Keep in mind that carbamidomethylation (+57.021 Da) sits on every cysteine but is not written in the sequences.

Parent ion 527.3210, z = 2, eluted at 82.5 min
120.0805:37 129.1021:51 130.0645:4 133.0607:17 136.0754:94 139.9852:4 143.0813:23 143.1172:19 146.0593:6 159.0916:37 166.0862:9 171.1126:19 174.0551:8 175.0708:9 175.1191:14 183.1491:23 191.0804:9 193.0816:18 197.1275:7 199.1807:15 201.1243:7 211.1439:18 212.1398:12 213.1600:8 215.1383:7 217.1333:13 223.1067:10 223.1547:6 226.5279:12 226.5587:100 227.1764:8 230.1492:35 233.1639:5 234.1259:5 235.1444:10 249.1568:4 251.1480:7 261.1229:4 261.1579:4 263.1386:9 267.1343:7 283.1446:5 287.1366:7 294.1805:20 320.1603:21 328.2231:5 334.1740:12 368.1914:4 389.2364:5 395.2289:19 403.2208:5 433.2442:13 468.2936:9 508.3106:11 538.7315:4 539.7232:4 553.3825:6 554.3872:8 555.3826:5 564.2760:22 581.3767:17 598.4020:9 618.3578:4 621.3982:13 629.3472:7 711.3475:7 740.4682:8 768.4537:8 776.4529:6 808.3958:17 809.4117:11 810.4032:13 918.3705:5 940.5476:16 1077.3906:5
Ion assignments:
166.0862 y1 +F
294.1805 y2 +K
395.2289 y3 +T
508.3106 y4 +I
621.3982 y5 +L
940.5476 y8 +GYV
171.1126 b2 +IG
334.1740 b3 +Y
433.2442 b4 +V
143.1172 a2
320.1603 int GYV
328.2231 int LIT
120.0805 F immonium
136.0754 Y immonium
Shortlist:
1. IGYVLITKF, probability 99%
Modifications: none; Formula: C53H84N10O12; Monoisotopic mass: 1052.6270 Da; Mass error: +0.4 ppm; Share of listed intensity explained: 29%; Backbone bonds with an ion: 8 of 8; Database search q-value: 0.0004; From protein: S41 family peptidase (CBS1_07270, A0ABX5QTT9); Residues: 201-209; Organism: Fervidobacterium changbaicum; Observed mass: 1052.627 Da

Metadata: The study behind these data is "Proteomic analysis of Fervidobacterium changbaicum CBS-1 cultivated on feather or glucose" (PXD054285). Species sampled: Fervidobacterium changbaicum. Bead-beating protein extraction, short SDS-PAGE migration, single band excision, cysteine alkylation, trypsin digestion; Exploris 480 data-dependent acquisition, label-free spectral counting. Conditions of this sample: strain: CBS-1; genome: CP026721. Peptides were produced with trypsin as the protease. These spectra were measured on Orbitrap Exploris 480.